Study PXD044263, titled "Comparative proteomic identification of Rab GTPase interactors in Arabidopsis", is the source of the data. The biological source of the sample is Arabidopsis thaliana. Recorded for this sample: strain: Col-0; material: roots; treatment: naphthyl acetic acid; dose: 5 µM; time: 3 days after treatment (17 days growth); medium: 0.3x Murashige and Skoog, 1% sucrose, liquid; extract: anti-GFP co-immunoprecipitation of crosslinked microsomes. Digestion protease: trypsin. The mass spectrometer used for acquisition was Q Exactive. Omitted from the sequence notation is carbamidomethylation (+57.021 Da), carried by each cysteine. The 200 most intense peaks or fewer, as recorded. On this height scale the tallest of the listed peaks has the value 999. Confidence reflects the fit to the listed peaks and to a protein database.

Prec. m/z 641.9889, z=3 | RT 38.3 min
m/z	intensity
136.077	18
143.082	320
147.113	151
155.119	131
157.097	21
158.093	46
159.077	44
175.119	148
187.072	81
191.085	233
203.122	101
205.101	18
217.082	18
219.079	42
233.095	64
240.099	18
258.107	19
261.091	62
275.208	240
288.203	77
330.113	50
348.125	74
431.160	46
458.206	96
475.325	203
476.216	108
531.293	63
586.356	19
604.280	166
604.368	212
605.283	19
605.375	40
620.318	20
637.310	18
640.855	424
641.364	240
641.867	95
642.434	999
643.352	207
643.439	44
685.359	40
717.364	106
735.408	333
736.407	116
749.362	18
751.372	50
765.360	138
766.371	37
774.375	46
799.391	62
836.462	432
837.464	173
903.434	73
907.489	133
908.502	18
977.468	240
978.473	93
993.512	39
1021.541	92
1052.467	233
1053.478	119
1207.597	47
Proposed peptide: SMKEQLGENATMESIKK (0.99)
Modified residues: none
Share of listed intensity explained: 46%
Measured neutral mass: 1922.945 Da
Stretches of unproven order: S1-M2, K3-E4, S14-I15
Annotation: y(1) = 147.11, y(2) = 275.21, y(4) = 475.33, y(5) = 604.37, y(6) = 735.41, y(7) = 836.46, y(8) = 907.49, y(9) = 1021.54, y(11) = 1207.60, b(2) = 219.08, b(4) = 476.22, b(5) = 604.28, b(6) = 717.36, b(7) = 774.38, b(8) = 903.43, y(5)-H2O = 586.36, b(4)-H2O = 458.21, a(2) = 191.09, internal-GE-CO = 159.08, internal-GE = 187.07, internal-TM-CO = 205.10, internal-ES = 217.08, internal-TM = 233.10, internal-EQ-H2O = 240.10, internal-EQ = 258.11, internal-ME = 261.09, internal-MES-H2O = 330.11, internal-MES = 348.13, b(5) iso1 = 605.28, y(5) iso1 = 605.38, y(6) iso1 = 736.41, y(7) iso1 = 837.46